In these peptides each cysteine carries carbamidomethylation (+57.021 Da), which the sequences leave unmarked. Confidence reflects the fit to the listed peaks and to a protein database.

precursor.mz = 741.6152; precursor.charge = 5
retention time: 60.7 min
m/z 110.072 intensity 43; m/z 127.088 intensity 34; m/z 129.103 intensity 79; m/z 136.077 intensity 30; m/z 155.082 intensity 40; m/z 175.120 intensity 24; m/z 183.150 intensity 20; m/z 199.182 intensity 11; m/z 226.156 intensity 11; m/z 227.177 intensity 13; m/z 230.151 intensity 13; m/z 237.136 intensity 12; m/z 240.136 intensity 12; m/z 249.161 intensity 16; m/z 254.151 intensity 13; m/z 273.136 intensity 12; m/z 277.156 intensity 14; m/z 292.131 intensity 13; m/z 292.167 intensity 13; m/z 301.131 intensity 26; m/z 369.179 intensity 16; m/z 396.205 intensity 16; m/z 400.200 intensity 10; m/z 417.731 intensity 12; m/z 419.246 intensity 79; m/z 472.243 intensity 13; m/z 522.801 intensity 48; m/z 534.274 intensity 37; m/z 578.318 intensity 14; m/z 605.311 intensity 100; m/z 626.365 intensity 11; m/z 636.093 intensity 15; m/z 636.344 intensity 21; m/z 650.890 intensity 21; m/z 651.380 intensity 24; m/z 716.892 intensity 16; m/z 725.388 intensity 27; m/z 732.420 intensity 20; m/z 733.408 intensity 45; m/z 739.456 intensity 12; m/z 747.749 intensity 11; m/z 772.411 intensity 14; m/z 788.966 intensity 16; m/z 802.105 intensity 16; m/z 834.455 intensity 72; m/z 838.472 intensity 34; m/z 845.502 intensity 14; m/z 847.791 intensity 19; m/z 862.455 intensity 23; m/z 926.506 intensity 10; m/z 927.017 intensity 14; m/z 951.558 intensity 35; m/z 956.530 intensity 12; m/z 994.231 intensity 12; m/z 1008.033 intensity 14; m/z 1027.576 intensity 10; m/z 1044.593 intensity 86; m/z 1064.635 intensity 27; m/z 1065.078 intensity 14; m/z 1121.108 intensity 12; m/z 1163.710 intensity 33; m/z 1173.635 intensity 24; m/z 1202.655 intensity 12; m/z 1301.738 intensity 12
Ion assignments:
175.12 y1+
419.25 y3+
534.27 y4+
605.31 y5+
733.41 y6+
834.46 y7+
417.73 y7++
1044.59 y9+
522.80 y9++
1173.64 y10+
1301.74 y11+
716.89 y12++
862.46 y14++
926.51 y15++
1008.03 y16++
1121.11 y18++
747.75 y18+++
1202.66 y19++
802.11 y19+++
847.79 y20+++
155.08 b2+
254.15 b3+
369.18 b4+
725.39 b7+
838.47 b8+
951.56 b9+
1064.64 b10+
1163.71 b11+
650.89 b12++
732.42 b13++
788.97 b14++
845.50 b15++
1027.58 y9-NH3+
578.32 y10-H2O++
772.41 y13-NH3++
127.09 a2+
226.16 a3+
199.18 int(II-CO)
227.18 int(II)
230.15 int(TK)
237.14 int(VH)
249.16 int(YL-CO)
273.14 int(HY-CO)
277.16 int(YL)
292.13 int(YQ)
292.17 int(YK)
301.13 int(HY)
400.20 int(VHY)
472.24 int(VDEK)
110.07 imm(H)
136.08 imm(Y)
What it could be:
* GPVDEKVIILVHYLLYKYQMKEPITKADMLR | confident
PTMs: none
Molecular formula: C172H279N41O45S2
Precursor mass error: +4.1 ppm
Intensity explained: 83%
Protein match: Melanoma-associated antigen B10 (MAGEB10, Q96LZ2)
Residues: 109-139
Taxon: Homo sapiens
Measured neutral mass: 3703.040 Da
Order not fixed by the main ion series: G1-P2, E5-V7, Y18-Q19, P23-I24, M29-L30

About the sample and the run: Derived from Homo sapiens. Enzyme used for proteolysis: trypsin. MS2 fragmentation method: HCD.